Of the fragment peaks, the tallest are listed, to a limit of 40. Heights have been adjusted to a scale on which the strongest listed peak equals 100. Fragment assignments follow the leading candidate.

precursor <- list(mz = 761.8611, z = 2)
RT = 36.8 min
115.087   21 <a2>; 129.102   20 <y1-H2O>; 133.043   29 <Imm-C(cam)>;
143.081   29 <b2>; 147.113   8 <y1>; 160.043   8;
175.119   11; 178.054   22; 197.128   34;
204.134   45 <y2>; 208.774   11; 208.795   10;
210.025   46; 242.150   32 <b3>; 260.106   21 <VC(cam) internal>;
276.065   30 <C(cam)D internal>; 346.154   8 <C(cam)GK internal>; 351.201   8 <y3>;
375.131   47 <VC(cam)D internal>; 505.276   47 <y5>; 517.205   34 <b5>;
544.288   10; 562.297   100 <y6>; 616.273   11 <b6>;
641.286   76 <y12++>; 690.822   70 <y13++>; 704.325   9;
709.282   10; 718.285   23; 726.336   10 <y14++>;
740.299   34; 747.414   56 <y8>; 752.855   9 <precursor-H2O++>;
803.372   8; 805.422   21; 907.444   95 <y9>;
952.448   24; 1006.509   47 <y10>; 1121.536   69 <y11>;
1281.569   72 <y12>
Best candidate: AAVC(cam)DVC(cam)GKGPGFGK [near certain, 99%]
Molecular formula: C64H103N19O20S2; Theoretical neutral mass: 1521.7068 Da; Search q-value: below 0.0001; Protein match: Large ribosomal subunit protein bL28 (rpmB, A0A9R0NTD0); Position in protein: 2-16; Order not fixed by the main ion series: G8-K9, P11-G12

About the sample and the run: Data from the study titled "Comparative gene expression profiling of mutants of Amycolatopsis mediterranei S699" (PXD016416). Sample source (organism): Amycolatopsis mediterranei S699. Sample conditions: material: cells. The digest was prepared with trypsin. Note that the instrument was Q Exactive.